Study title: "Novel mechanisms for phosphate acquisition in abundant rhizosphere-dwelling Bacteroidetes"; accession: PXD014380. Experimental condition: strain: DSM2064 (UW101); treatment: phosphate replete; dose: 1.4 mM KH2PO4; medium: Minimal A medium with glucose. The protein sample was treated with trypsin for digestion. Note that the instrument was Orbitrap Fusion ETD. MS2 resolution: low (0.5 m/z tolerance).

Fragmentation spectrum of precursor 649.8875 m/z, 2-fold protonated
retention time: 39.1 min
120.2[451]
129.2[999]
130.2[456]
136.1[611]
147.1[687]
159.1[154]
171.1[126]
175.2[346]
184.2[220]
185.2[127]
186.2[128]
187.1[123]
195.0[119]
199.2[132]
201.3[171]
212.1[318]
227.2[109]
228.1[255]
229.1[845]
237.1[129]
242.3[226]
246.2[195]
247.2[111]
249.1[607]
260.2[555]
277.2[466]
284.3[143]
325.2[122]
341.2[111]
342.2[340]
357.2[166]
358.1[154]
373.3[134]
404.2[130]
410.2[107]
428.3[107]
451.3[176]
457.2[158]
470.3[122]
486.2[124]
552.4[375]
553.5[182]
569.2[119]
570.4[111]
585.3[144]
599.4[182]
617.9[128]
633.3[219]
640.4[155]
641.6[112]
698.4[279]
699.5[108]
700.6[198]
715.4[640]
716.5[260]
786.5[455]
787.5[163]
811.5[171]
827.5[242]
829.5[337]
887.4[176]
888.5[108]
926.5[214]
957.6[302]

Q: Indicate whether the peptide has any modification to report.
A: No, nothing to report.

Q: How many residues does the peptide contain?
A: 11 amino acid residues.

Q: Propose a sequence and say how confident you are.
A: NNLKEVEVILK
Confidence in the match: 0.99

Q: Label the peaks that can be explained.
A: y1-H2O = 129.2 | y1 = 147.1 | b2-NH3 = 212.1 | b2 = 229.1 | y2-H2O = 242.3 | y2 = 260.2 | b3-NH3 = 325.2 | b3 = 342.2 | y3 = 373.3 | b4 = 470.3 | b5 = 599.4 | b6 = 698.4 | b6 13C = 699.5 | y6 = 700.6 | y7-H2O = 811.5 | b7 = 827.5 | y7 = 829.5 | b8 = 926.5 | y8 = 957.6

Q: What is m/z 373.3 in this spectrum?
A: m/z 373.3 = y3; the last 3 residues (ILK), charge 1+.

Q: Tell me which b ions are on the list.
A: b2, b3, b4, b5, b6, b7 and b8.

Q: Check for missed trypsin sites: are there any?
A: 1: after K4.

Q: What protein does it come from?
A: ATP phosphoribosyltransferase (hisG, A0A444VYC7, Flavobacterium anhuiense), residues 168 to 178.